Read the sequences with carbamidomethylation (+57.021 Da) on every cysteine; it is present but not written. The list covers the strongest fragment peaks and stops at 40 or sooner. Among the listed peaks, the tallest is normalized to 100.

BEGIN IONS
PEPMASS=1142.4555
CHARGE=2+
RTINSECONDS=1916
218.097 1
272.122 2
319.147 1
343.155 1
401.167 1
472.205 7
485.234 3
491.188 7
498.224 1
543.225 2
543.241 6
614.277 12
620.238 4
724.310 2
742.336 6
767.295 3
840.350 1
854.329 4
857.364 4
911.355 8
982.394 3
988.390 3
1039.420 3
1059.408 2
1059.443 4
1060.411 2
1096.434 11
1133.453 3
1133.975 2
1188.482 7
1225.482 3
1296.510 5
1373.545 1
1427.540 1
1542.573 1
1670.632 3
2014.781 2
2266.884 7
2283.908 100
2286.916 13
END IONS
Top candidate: AAEAEAAQDMAEGGAGSFEGDHY
Probability correct: 99%
Runners-up: -
Modified residues: none
Formula: C94H134N26O39S
Calculated mass: 2282.9022 Da
Intensity explained: 85%
Cleavages seen: 17 of 22
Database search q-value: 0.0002
From protein: Large ribosomal subunit protein bL9 (rplI, B8GVN4)
Location: 170-192
Cleavage: one end was not made by the enzyme
Stretches of unproven order: A1-E3, G20-Y23
Fragment annotation: [(2283.908, "p"), (614.277, "b7"), (1096.434, "y11"), (911.355, "y8"), (491.188, "y4"), (472.205, "b5"), (1188.482, "b12"), (742.336, "b8"), (543.241, "b6"), (1296.510, "y13"), (1059.443, "b11"), (854.329, "y7"), (620.238, "y5"), (857.364, "b9"), (767.295, "y6"), (1133.453, "p-H2O²⁺"), (1225.482, "y12"), (982.394, "y9"), (1039.420, "y10"), (988.390, "b10"), (1670.632, "y16"), (272.122, "b3"), (1373.545, "b15"), (343.155, "b4"), (1542.573, "y15"), (1427.540, "y14"), (840.350, "b9-NH3"), (401.167, "AEAE internal")]

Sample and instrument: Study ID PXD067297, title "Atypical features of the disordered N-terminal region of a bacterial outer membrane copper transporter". Sample origin: Caulobacter vibrioides NA1000. Sample conditions: strain: NA1000; medium: PYE. Digestion of the proteins employed trypsin. Instrument | timsTOF Pro.